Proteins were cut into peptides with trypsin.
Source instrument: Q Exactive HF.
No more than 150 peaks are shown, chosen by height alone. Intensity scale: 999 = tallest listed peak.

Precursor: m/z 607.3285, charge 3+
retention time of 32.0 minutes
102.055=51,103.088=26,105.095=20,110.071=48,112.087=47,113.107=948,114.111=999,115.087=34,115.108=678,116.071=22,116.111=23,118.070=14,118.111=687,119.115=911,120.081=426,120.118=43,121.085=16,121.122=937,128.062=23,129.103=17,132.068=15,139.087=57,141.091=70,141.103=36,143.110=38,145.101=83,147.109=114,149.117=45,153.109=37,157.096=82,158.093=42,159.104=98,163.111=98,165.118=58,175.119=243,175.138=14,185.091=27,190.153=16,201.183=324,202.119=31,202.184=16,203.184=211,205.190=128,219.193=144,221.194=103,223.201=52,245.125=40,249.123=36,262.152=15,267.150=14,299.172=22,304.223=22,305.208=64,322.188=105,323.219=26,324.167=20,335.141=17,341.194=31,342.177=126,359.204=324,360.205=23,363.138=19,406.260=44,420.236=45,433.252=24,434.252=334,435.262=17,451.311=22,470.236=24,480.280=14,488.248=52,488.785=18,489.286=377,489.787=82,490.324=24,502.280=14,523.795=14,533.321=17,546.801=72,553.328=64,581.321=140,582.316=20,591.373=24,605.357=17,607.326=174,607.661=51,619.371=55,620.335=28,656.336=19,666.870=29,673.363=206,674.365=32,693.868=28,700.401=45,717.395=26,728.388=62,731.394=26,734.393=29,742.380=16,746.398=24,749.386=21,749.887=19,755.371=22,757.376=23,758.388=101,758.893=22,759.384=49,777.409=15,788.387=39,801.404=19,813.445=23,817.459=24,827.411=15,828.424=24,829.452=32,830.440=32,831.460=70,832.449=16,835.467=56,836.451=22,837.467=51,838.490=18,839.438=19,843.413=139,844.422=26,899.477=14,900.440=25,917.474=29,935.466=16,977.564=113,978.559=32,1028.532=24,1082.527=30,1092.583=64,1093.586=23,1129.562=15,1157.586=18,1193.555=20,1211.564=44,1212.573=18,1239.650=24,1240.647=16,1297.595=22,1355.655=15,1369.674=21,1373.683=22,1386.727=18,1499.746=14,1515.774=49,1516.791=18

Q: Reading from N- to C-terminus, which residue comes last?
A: Arginine [R].

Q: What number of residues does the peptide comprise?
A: 10 amino acid residues.

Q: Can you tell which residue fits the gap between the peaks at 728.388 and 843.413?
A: The separation is 115.025, consistent with asparagine (N) with deamidation at residue mass 115.027.

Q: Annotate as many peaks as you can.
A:
175.12 → y_1 +R
262.15 → y_2 +S
359.20 → y_3 +P
488.25 → y_4 +E
977.56 → y_6 +GK[+304.2054]
489.29 → y_6²⁺
1092.58 → y_7 +N[+0.9840]
546.80 → y_7²⁺
1239.65 → y_8 +F
620.34 → y_8²⁺
1386.73 → y_9 +F
693.87 → y_9²⁺
434.25 → b_1 +[+304.2054]-E
581.32 → b_2 +F
728.39 → b_3 +F
843.41 → b_4 +N[+0.9840]
900.44 → b_5 +G
666.87 → b_6²⁺ +K[+304.2054]
731.39 → b_7²⁺ +E
158.09 → y_1-NH3
245.13 → y_2-NH3
341.19 → y_3-H2O
342.18 → y_3-NH3
470.24 → y_4-H2O
480.28 → y_6-H2O²⁺
1369.67 → y_9-NH3
406.26 → a_1
553.33 → a_2
700.40 → a_3
607.33 → precursor³⁺
605.36 → internal-N[+0.9840]GK[+304.2054]
619.37 → internal-GK[+304.2054]E
734.39 → internal-N[+0.9840]GK[+304.2054]E
102.06 → immonium E
112.09 → immonium R-NH3
113.11 → reporter ion
114.11 → reporter ion
115.11 → reporter ion
116.11 → reporter ion
118.11 → reporter ion
119.12 → reporter ion
120.12 → reporter ion
121.12 → reporter ion
360.21 → y_3 13C
489.79 → y_6²⁺ 13C
607.66 → precursor³⁺ 13C
844.42 → b_4 13C
1093.59 → y_7 13C
1240.65 → y_8 13C

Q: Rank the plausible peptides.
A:
1. [+304.2054]-EFFN[+0.9840]GK[+304.2054]EPSR	99%

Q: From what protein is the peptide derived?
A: Endoplasmic reticulum chaperone BIP (HSPA5, A0A8C2RB60), residues 458 to 467.

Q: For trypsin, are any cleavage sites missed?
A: The number of missed sites is 1: after K6.

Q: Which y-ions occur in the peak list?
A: y1, y2, y3, y4, y6, y7, y8 and y9.

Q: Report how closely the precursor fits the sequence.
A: The deviation from the calculated m/z of 607.3315 is -4.9 ppm.